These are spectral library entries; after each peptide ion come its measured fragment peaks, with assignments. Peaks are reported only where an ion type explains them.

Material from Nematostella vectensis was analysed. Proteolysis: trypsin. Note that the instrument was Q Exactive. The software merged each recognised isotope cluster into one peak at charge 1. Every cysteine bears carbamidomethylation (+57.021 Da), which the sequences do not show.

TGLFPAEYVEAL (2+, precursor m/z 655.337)
m/z=102.055; h=382; annotation=imm(E),
m/z=120.081; h=1000; annotation=imm(F),
m/z=132.102; h=985; annotation=y1,
m/z=136.076; h=977; annotation=imm(Y),
m/z=159.077; h=178; annotation=b2,
m/z=203.139; h=513; annotation=y2,
m/z=244.165; h=762; annotation=a3,
m/z=272.161; h=528; annotation=b3,
m/z=298.141; h=413; annotation=int. PAE,
m/z=314.170; h=69; annotation=y3-H2O,
m/z=419.229; h=66; annotation=b4,
m/z=461.203; h=335; annotation=int. PAEY,
m/z=560.271; h=201; annotation=int. PAEYV,
m/z=689.319; h=97; annotation=int. PAEYVE,
m/z=716.359; h=212; annotation=b7,
m/z=861.413; h=75; annotation=b8-H2O,
m/z=879.422; h=343; annotation=b8
How sure: confident, 99%

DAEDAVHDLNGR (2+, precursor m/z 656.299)
m/z=102.055; h=111; annotation=imm(E),
m/z=110.072; h=221; annotation=imm(H),
m/z=159.076; h=122; annotation=a2,
m/z=175.119; h=89; annotation=y1,
m/z=183.076; h=24; annotation=int. AE-H2O,
m/z=187.071; h=212; annotation=b2,
m/z=201.088; h=21; annotation=int. AE,
m/z=232.140; h=22; annotation=y2,
m/z=245.076; h=33; annotation=int. ED,
m/z=298.101; h=19; annotation=b3-H2O,
m/z=316.114; h=133; annotation=b3,
m/z=346.185; h=34; annotation=y3,
m/z=356.179; h=119; annotation=y6(2+),
m/z=405.715; h=22; annotation=y7(2+),
m/z=413.134; h=26; annotation=b4-H2O,
m/z=431.140; h=91; annotation=b4,
m/z=459.267; h=123; annotation=y4,
m/z=498.748; h=62; annotation=y9(2+),
m/z=502.181; h=161; annotation=b5,
m/z=554.265; h=45; annotation=y10-H2O(2+),
m/z=574.292; h=203; annotation=y5,
m/z=647.292; h=34; annotation=p-H2O(2+),
m/z=647.782; h=39; annotation=p-NH3(2+),
m/z=711.355; h=592; annotation=y6,
m/z=810.416; h=171; annotation=y7,
m/z=881.457; h=176; annotation=y8,
m/z=996.479; h=114; annotation=y9,
m/z=1125.530; h=109; annotation=y10,
m/z=1311.584; h=1000; annotation=p
How sure: confident, 99%